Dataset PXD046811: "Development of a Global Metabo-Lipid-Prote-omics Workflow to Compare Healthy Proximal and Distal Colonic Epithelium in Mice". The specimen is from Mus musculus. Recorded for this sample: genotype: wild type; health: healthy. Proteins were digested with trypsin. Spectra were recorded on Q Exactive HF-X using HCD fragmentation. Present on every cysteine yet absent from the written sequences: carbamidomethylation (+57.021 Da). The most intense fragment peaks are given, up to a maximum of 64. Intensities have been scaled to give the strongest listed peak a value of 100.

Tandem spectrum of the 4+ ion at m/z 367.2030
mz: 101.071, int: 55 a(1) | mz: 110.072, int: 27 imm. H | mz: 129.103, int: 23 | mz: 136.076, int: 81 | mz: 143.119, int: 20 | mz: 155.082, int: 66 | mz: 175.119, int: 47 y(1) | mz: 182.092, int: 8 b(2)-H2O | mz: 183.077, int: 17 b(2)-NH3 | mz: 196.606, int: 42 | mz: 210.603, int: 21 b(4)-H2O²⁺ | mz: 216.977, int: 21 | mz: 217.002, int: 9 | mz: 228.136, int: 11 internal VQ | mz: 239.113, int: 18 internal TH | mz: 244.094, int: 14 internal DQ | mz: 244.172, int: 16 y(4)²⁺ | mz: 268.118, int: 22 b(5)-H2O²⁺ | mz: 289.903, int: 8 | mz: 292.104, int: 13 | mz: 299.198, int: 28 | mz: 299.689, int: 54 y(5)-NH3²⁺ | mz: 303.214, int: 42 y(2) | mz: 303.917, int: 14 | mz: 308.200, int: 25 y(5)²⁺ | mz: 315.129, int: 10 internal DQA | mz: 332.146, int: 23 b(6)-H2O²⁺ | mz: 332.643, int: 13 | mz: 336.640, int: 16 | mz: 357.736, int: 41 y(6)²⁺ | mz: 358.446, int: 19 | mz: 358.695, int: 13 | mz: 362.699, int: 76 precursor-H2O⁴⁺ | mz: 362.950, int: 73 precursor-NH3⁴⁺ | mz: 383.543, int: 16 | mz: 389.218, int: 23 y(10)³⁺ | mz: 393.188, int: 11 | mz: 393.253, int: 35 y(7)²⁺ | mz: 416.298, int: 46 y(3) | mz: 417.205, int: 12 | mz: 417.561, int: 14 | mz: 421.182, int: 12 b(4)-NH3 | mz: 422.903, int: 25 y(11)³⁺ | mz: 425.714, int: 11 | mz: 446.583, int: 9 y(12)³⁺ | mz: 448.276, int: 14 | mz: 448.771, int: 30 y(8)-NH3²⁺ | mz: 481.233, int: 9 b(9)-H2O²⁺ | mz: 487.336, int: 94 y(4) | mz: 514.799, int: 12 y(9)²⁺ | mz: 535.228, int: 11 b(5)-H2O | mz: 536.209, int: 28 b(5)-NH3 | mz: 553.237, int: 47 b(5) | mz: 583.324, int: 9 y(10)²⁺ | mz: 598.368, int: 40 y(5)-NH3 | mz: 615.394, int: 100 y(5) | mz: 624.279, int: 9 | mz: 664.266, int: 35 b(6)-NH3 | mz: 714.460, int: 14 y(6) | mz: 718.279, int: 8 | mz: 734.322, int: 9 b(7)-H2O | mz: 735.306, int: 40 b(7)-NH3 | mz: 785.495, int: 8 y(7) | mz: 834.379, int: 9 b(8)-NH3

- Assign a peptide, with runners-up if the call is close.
  #1 QATHDQAVQALKR (99%)

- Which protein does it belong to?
  Beta-2-syntrophin (Sntb2, Q61235), residues 153 to 165.